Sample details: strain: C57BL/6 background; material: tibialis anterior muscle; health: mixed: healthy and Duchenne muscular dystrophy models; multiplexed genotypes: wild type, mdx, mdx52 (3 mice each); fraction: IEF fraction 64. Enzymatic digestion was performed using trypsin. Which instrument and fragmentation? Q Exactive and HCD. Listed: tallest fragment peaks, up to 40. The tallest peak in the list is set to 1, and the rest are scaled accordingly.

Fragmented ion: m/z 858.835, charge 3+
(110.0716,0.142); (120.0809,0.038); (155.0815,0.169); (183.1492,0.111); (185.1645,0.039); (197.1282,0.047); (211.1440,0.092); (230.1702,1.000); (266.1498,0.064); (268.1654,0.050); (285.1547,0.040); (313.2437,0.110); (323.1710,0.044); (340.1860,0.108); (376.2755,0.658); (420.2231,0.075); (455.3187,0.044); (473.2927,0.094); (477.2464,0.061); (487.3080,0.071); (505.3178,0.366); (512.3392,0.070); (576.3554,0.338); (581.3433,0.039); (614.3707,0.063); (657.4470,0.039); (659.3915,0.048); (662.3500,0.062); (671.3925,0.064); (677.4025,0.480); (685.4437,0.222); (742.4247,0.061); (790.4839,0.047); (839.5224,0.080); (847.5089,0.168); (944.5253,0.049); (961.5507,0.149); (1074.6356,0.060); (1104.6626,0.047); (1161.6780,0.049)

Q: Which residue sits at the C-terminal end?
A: K (lysine).

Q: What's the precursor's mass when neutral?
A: 2573.483 Da, from (m/z − 1.00728) × 3.

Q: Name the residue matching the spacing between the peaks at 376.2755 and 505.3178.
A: Delta = 129.0423; match: glutamate (E) (residue mass 129.0426).

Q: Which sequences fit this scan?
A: VLDK(+229.16)PGPPAGPLEINGLTAEK(+229.16) (0.99)

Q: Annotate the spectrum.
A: 155.0815 PG internal | 183.1492 PL-CO internal | 185.1645 a2 | 211.1440 PL internal | 230.1702 intact tag | 266.1498 PPA internal | 268.1654 GPL internal | 285.1547 ING internal | 323.1710 GPPA internal | 340.1860 PLE internal | 376.2755 y1 | 420.2231 PGPPA internal | 455.3187 K(+229.16)P internal | 473.2927 DK(+229.16) internal | 477.2464 PGPPAG internal | 487.3080 y2-H2O | 505.3178 y2 | 512.3392 K(+229.16)PG internal | 576.3554 y3 | 581.3433 b10++ | 657.4470 a4 | 659.3915 y4-H2O | 677.4025 y4 | 685.4437 b4 | 742.4247 b13-NH3++ | 790.4839 y5 | 839.5224 b6 | 847.5089 y6 | 944.5253 y7-NH3 | 961.5507 y7 | 1074.6356 y8 | 1104.6626 b9 | 1161.6780 b10